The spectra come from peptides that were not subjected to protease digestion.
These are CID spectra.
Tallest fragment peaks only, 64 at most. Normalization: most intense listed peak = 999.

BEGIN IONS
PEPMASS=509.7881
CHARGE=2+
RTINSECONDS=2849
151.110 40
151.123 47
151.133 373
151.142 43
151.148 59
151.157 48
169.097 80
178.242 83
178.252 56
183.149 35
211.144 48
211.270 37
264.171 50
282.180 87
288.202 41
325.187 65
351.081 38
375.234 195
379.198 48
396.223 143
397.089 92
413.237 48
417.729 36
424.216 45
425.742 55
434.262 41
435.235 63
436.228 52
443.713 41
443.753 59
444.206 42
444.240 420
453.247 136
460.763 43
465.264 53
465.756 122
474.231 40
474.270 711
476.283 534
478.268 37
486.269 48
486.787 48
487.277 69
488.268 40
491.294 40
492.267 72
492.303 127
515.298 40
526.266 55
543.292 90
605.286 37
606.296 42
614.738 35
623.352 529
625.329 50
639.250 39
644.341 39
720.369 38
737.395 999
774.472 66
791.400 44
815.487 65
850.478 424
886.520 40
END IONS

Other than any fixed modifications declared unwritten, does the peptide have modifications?
No.

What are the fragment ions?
[(288.202, "y2+"), (375.234, "y3+"), (476.283, "y4+"), (623.352, "y5+"), (737.395, "y6+"), (850.478, "y7+"), (425.742, "y7++"), (474.270, "y8++"), (169.097, "b2+"), (282.180, "b3+"), (396.223, "b4+"), (543.292, "b5+"), (644.341, "b6+"), (444.240, "b8++"), (720.369, "y6-NH3+"), (465.264, "y8-H2O++"), (465.756, "y8-NH3++"), (264.171, "b3-H2O+"), (379.198, "b4-NH3+"), (526.266, "b5-NH3+"), (435.235, "b8-H2O++"), (515.298, "a5+"), (183.149, "int(PI-CO)"), (211.144, "int(PI)"), (325.187, "int(PIN)")]

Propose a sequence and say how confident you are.
APINFTSRL
ID confidence: firm, 99%

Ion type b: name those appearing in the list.
b2, b3, b4, b5, b6 and b8.

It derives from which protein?
DDB1- and CUL4-associated factor 1 (DCAF1, Q9Y4B6), residues 1046 to 1054.

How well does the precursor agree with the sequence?
Computed m/z 509.7876, giving +0.9 ppm error.

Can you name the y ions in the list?
y2, y3, y4, y5, y6, y7 and y8.